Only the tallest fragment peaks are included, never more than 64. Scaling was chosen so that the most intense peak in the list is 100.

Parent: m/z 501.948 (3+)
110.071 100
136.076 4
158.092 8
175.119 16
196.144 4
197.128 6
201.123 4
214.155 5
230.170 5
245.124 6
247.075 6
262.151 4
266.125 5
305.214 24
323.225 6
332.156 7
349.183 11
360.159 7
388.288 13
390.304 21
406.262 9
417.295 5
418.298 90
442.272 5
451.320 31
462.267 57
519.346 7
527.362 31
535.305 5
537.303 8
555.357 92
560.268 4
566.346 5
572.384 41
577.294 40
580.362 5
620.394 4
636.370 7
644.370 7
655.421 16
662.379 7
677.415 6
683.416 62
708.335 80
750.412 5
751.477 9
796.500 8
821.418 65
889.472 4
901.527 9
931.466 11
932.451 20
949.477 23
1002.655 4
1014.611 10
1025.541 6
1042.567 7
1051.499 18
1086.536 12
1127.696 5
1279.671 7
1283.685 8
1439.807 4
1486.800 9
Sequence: [TMTpro]-LHQLMDLSSR
Confidence: near certain
Mods: a TMTpro tag on the N-terminus
Explained intensity: 75%
Backbone bonds with an ion: 9 of 9
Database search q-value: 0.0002
Stretches of unproven order: none
Peaks accounted for:
110.071 100 Imm-H
136.076 4 none
158.092 8 y1-NH3
175.119 16 y1
196.144 4 none
197.128 6 none
201.123 4 int LS
214.155 5 none
230.170 5 none
245.124 6 y2-NH3
247.075 6 int MD
262.151 4 y2
266.125 5 int HQ
305.214 24 intact tag
323.225 6 none
332.156 7 y3-NH3
349.183 11 y3
360.159 7 int LMD
388.288 13 none
390.304 21 a1
406.262 9 none
417.295 5 none
418.298 90 b1
442.272 5 none
451.320 31 none
462.267 57 y4
519.346 7 none
527.362 31 a2
535.305 5 none
537.303 8 none
555.357 92 b2
560.268 4 y5-NH3
566.346 5 none
572.384 41 none
577.294 40 y5
580.362 5 none
620.394 4 none
636.370 7 none
644.370 7 none
655.421 16 a3
662.379 7 none
677.415 6 none
683.416 62 b3
708.335 80 y6
750.412 5 none
751.477 9 none
796.500 8 b4
821.418 65 y7
889.472 4 none
901.527 9 none
931.466 11 y8-H2O
932.451 20 y8-NH3
949.477 23 y8
1002.655 4 none
1014.611 10 none
1025.541 6 b6-NH3
1042.567 7 b6
1051.499 18 none
1086.536 12 y9
1127.696 5 none
1279.671 7 none
1283.685 8 none
1439.807 4 none
1486.800 9 none

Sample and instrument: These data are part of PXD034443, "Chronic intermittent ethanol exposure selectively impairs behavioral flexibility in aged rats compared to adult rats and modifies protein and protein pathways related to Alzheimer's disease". Taxonomy: Rattus norvegicus. Conditions of this sample: material: hippocampus; time: aged (70 weeks old at start); tmt mix: ethanol gavage and water gavage rats; fraction: 14. The protein sample was treated with trypsin for digestion. Instrument used: Q Exactive HF.